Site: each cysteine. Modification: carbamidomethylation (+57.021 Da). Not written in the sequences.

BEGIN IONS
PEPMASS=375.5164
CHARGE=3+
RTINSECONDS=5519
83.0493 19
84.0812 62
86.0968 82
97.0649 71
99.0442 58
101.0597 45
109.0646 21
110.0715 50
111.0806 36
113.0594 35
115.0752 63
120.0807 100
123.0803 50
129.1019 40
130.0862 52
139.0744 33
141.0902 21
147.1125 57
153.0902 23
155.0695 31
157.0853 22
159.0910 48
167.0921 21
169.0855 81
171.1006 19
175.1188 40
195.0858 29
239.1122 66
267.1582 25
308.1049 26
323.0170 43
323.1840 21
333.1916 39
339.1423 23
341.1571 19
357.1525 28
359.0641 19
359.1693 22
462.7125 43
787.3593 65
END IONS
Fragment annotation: 147.1125: y1; 333.1916: y2; 787.3593: y5; 462.7125: y6++; 129.1019: y1-H2O; 130.0862: y1-NH3; 84.0812: imm(K-NH3); 110.0715: imm(H); 120.0807: imm(F); 159.0910: imm(W)
Leading candidate: VTHFCFWK - 99%
Chemical formula: C55H73N13O11S
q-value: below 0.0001
Organism: Mus musculus
Neutral mass: 1123.527 Da

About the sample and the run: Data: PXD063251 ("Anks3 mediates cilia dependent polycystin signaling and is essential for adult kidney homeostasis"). The sample was sourced from Mus musculus. Recorded for this sample: strain: Pkd1 flox/flox; Pax8rtTA; TetOCre; material: primary kidney cell culture; extract: anti-Anks3 immunoprecipitate, 75 kDa gel band. Protease: trypsin. MS instrument: Q Exactive Plus.